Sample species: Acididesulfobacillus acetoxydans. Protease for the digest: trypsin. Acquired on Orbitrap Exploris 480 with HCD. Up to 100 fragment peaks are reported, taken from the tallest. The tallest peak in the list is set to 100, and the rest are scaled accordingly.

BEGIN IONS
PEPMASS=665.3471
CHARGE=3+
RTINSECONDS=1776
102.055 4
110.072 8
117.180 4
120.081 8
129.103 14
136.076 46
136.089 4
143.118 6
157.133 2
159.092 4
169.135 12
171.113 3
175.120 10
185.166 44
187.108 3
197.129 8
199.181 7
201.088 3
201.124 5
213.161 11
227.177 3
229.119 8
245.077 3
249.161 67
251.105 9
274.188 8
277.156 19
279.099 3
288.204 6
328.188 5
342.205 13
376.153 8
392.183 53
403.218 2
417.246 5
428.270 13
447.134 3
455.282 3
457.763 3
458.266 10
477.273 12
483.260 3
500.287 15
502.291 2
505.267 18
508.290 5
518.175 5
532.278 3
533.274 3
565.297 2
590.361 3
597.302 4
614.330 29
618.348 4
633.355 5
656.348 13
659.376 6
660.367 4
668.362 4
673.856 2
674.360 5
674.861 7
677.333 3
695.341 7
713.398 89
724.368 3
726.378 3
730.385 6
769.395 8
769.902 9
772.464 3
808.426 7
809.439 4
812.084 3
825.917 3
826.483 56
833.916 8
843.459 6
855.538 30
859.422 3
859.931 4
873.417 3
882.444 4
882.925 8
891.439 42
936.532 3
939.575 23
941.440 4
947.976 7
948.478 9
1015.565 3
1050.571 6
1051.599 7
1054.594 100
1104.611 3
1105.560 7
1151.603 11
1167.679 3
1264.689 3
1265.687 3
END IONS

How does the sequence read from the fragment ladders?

The precursor ion (m/z 665.3471, charge 3+) has a neutral mass of 1993.019 Da.

y-ion series, C-terminus onward, starting at 19.018 (water plus a proton):
y1 175.120: +156.102 = R
y2 288.204: +113.084 = L/I
y3 417.246: +129.042 = E
y4 532.278: +115.032 = D
y5 695.341: +163.063 = Y
y6 808.426: +113.085 = L/I
y7 936.532: +128.106 = K
y8 1050.571: +114.039 = N
y9 1151.603: +101.032 = T
y10 1264.689: +113.086 = L/I
How far from the last y ion to MH+? 729.34 = a gap, left open

The b series goes from the N-terminus, and its starting value is a proton (1.007):
b2 213.161: +212.154 = a gap consistent with L/I + V
b3 328.188: +115.027 = D

Joining the ladders at b 328.188 and y 1264.689: 402.16 = a gap, left open

Result: [212.154 Da]D[402.16 Da]LTNKLYDELR, incomplete where a mass is shown. Mass does not tell L from I, so L stands for either.

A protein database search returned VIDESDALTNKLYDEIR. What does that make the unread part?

VI accounts for the 212.154 gap (calc. 212.152).
ESDA accounts for the 402.16 gap (calc. 402.139).
The whole peptide comes to 1993.000 Da, against 1993.019 measured.

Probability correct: 0.99
Annotated peaks:
mz,ion
102.055,immonium E
136.076,immonium Y
175.120,y1
185.166,a2
213.161,b2
288.204,y2
328.188,b3
417.246,y3
532.278,y4
668.362,y11^2
677.333,y5-H2O
695.341,y5
769.395,y13^2
769.902,y13^2 13C
808.426,y6
833.916,y14^2
882.925,y15-NH3^2
891.439,y15^2
936.532,y7
947.976,y16^2
948.478,y16^2 13C
1050.571,y8
1151.603,y9
1264.689,y10
1265.687,y10 13C
Another precursor seems to contribute: YIDLIVNPEVR, 2+, precursor 665.88. Ions: y2 274.188, b2 277.156, b3 392.183, y4 500.287, b4 505.267, y5 614.330, y6 713.398, y7 826.483, y9 1054.594, y10 1167.679